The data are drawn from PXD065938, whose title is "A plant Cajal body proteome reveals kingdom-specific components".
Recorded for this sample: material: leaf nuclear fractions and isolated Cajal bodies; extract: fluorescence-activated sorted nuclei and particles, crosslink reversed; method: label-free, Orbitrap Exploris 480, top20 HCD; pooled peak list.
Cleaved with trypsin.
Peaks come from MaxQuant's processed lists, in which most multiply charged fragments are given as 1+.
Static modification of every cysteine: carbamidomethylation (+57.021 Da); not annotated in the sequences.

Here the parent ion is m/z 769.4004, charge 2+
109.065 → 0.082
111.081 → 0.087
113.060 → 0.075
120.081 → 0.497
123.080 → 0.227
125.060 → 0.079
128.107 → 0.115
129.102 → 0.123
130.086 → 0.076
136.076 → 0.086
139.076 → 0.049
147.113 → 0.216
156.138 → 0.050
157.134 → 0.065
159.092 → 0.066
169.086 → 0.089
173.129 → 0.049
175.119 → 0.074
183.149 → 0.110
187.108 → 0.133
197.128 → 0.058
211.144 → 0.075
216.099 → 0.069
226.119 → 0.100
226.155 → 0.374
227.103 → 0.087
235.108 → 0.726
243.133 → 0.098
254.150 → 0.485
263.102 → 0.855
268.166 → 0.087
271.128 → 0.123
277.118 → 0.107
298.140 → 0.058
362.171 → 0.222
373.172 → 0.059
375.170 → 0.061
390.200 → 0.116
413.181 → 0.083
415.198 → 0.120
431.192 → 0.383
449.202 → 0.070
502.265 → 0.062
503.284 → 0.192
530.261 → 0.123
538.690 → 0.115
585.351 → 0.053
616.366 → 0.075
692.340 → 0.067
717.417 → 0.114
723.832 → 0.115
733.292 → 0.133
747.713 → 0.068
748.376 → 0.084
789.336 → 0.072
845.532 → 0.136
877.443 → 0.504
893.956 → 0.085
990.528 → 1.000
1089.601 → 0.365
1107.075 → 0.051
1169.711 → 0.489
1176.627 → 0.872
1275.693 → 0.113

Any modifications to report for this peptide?
No modification to report.

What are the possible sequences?
DFVSVICTLLQDK (confidence 99%)

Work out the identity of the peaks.
120.081  F immonium
129.102  y1-18
130.086  y1-17
147.113  y1
187.108  VS internal
235.108  a2
263.102  b2
362.171  b3
373.172  y3-17
375.170  ICT internal
390.200  y3
431.192  b4-18
449.202  b4
503.284  y4
530.261  b5-18
616.366  y5
717.417  y6
877.443  y7
990.528  y8
1089.601  y9
1176.627  y10
1275.693  y11